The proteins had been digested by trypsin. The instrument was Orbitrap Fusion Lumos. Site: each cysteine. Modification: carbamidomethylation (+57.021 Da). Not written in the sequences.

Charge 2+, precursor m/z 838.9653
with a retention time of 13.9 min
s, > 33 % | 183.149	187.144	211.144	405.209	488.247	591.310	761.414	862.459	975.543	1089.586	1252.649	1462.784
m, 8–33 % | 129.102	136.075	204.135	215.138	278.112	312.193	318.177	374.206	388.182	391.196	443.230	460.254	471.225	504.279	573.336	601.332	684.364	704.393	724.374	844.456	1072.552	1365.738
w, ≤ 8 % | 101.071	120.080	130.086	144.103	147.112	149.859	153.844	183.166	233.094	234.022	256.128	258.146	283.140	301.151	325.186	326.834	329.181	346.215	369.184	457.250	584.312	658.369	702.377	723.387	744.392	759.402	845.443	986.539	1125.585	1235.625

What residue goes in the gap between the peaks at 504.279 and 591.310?
The two peaks differ by 87.031; this matches serine (S), residue mass 87.032.

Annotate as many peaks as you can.
y9 (862.459), int(IP-CO) (183.149), a2 (187.144), int(IP) (211.144), y14 (1462.784), y12 (1252.649), y8 (761.414), y11 (1089.586), y4 (405.209), y6 (591.310), int(PLYN) (488.247), y10 (975.543), int(PLY) (374.206), int(PLYNL) (601.332), b2 (215.138), y5 (504.279), y2 (204.135), int(YN) (278.112), y3 (318.177), b6-H2O (684.364), int(LYN) (391.196), y7 (704.393), y9-H2O (844.456), immonium Y (136.075), y4-NH3 (388.182), y1-H2O (129.102), y11-NH3 (1072.552), b3 (312.193), y13 (1365.738), y12-NH3 (1235.625), y14-NH3++ (723.387), y8-NH3 (744.392), y9-NH3 (845.443), b6 (702.377), int(GLS) (258.146), y3-NH3 (301.151), int(NLT) (329.181), y1-NH3 (130.086), y1 (147.112)

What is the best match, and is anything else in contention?
1. TIPLYNLTGLSVSNGK, 0.99

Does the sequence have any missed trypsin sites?
It has none.

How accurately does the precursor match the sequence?
The calculated m/z comes out at 838.9645, for an error of +0.9 ppm.